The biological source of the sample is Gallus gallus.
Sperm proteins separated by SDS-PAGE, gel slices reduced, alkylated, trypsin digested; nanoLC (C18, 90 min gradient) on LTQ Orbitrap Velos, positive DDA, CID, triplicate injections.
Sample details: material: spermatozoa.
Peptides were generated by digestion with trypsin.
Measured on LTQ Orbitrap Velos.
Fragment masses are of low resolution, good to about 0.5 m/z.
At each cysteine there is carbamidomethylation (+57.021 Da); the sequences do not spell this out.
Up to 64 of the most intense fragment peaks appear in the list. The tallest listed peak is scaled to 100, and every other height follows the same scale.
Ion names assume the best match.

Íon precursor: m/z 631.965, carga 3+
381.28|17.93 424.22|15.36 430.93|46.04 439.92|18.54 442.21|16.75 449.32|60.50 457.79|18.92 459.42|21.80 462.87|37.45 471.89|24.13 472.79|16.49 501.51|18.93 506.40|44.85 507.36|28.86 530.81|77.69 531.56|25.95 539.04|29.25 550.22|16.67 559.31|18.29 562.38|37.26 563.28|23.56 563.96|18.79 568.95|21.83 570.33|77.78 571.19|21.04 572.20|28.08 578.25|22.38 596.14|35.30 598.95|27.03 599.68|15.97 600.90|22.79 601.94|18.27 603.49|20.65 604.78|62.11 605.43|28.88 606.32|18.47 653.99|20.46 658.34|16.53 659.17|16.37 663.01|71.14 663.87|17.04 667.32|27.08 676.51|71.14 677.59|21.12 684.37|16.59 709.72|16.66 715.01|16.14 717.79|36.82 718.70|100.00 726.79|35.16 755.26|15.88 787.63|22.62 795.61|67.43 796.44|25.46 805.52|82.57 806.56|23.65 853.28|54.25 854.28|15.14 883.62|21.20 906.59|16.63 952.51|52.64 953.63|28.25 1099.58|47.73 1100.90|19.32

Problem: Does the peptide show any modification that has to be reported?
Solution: Modified: yes (acetylation on the N-terminus and oxidation on M1).

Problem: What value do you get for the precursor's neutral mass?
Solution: The calculation (m/z − 1.00728) × 3 returns 1892.873 Da.

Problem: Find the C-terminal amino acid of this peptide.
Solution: K, lysine.

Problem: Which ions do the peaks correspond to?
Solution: 449.32 is y5, 562.38 is y6 +L, 676.51 is y7 +N, 805.52 is y8 +E, 952.51 is y9 +F, 1099.58 is y10 +F, 663.01 is y12²⁺ +PK, 726.79 is y13²⁺ +Q, 853.28 is y15²⁺ +DH, 442.21 is b3 +[Acetyl]-M[Oxidation]DH, 570.33 is b4 +Q, 667.32 is b5 +P, 471.89 is b7²⁺ +KF, 424.22 is b3-H2O, 530.81 is y14³⁺ or b13³⁺, 795.61 is y14²⁺ or b13²⁺, 571.19 is b4 isotope, 677.59 is y7 isotope, 806.56 is y8 isotope, 953.63 is y9 isotope

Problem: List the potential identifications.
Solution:
#1 [Acetyl]-M[Oxidation]DHQPKFFENLSGTGK, near certain

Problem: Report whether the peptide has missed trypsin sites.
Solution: 1: after K6.

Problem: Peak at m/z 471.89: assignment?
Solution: For m/z 471.89, the assignment is b7²⁺: the first 7 residues (MDHQPKF), charge 2+.